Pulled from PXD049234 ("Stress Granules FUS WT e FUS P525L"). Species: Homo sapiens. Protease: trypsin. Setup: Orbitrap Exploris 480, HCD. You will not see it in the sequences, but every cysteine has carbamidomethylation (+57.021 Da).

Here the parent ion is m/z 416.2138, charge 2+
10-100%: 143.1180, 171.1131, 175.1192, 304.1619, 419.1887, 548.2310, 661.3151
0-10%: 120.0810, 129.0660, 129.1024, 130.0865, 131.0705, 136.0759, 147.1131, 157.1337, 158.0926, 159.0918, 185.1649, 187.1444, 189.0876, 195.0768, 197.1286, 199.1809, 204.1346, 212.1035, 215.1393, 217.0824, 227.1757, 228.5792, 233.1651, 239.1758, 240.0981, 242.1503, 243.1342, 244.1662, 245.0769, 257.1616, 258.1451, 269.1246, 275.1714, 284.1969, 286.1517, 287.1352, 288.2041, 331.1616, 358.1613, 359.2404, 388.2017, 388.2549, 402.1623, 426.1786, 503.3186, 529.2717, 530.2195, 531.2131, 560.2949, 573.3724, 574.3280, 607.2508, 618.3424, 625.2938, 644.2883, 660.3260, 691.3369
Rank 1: GLLEDER
Confidence: near certain
Other candidates: n/a
Modified residues: none
Calculated monoisotopic mass: 830.4134 Da
Explained intensity: 82%
Matched peaks: [(143.1180, "a2"), (158.0926, "y1-NH3"), (171.1131, "b2"), (175.1192, "y1"), (199.1809, "internal LL-CO"), (215.1393, "internal LE-CO"), (217.0824, "internal ED-CO"), (227.1757, "internal LL"), (243.1342, "internal LE"), (245.0769, "internal ED"), (284.1969, "b3"), (286.1517, "y2-H2O"), (287.1352, "y2-NH3"), (304.1619, "y2"), (331.1616, "y5^2+"), (358.1613, "internal LED"), (402.1623, "y3-NH3"), (419.1887, "y3"), (530.2195, "y4-H2O"), (548.2310, "y4"), (644.2883, "y5-NH3"), (661.3151, "y5")]